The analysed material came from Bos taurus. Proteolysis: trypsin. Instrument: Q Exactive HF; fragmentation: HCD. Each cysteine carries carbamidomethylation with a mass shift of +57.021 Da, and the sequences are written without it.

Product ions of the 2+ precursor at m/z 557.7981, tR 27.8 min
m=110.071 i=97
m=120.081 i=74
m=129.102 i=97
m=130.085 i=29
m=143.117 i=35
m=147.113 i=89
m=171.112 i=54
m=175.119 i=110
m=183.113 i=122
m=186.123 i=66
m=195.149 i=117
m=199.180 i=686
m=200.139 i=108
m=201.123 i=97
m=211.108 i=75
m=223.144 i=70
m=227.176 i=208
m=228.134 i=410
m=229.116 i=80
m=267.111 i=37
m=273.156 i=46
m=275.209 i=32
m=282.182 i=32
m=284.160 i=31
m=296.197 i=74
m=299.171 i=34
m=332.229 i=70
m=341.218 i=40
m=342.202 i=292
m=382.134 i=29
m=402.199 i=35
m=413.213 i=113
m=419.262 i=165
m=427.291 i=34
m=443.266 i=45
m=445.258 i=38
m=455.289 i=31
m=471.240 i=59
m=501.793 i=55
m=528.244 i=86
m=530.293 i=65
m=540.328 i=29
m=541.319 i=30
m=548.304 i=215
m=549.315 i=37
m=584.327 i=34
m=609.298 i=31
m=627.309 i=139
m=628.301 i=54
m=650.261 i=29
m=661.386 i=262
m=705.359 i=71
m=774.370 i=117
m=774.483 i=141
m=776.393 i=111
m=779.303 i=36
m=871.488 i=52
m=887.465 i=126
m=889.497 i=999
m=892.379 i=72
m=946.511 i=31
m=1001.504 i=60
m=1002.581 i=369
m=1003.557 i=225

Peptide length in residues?
A total of 9 residues.

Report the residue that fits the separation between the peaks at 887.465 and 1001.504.
Gap: 114.039 | Match: asparagine (N) | Residue mass: 114.043

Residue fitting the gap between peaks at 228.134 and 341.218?
That is a gap of 113.084, so it matches leucine or isoleucine (L/I) (residue mass 113.084).

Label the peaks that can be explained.
110.071 → imm(H)
120.081 → imm(F)
129.102 → y1-H2O
130.085 → y1-NH3
147.113 → y1
200.139 → a2
211.108 → b2-NH3
228.134 → b2
341.218 → b3
382.134 → internal DHE
413.213 → y3
528.244 → y4
609.298 → y5-H2O
627.309 → y5
774.370 → y6
887.465 → y7
1001.504 → y8

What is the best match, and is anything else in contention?
LNLFVDHEK
Estimated probability: 99%
Competing matches: none found
Another precursor seems to contribute: ILDLIESGKK (2+, m/z 558.34): b2 227.176, y2 275.209, y3 332.229, b3 342.202, y4 419.262, b4 455.289, y5 548.304, y6 661.386, y8 889.497, y9 1002.581